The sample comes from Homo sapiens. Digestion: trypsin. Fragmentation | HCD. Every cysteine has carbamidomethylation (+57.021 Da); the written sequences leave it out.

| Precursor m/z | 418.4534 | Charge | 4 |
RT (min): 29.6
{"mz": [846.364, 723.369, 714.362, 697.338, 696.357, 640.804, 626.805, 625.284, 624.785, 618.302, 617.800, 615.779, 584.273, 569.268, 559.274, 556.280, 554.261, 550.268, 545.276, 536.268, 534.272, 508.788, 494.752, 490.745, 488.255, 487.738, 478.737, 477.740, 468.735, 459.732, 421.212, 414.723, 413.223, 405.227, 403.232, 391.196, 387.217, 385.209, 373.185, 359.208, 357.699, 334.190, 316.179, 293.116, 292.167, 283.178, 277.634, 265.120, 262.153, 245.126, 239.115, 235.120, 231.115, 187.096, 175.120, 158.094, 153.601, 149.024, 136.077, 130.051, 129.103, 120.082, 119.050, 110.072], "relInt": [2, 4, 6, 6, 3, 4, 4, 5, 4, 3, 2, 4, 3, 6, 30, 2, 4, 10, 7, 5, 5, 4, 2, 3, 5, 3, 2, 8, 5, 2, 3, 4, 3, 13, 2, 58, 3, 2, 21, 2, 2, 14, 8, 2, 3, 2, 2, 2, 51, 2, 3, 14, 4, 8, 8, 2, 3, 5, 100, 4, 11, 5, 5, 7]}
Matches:
#1 HPVAEYKEYYESR (confident)
Explained intensity: 79%
Bonds covered: 11 of 12
From protein: Procollagen galactosyltransferase 2 (COLGALT2, Q8IYK4)
Location: 533-545
Precursor neutral mass: 1669.784 Da
Matched peaks: 175.120 y1, 262.153 y2, 391.196 y3, 554.261 y4, 277.634 y4 2+, 846.364 y6, 487.738 y7 2+, 569.268 y8 2+, 235.120 b2, 334.190 b3, 405.227 b4, 534.272 b5, 697.338 b6, 413.223 b7 2+, 477.740 b8 2+, 559.274 b9 2+, 373.185 b9 3+, 640.804 b10 2+, 158.094 y1-NH3, 245.126 y2-NH3, 187.096 y3-H2O 2+, 624.785 y9-H2O 2+, 316.179 b3-H2O, 387.217 b4-H2O, 468.735 b8-H2O 2+, 550.268 b9-H2O 2+, 265.120 int. EY-CO, 292.167 int. YK, 293.116 int. EY, 421.212 int. EYK, 584.273 int. YKEY, 110.072 imm H, 136.077 imm Y, 625.284 y9-H2O 2+ 13C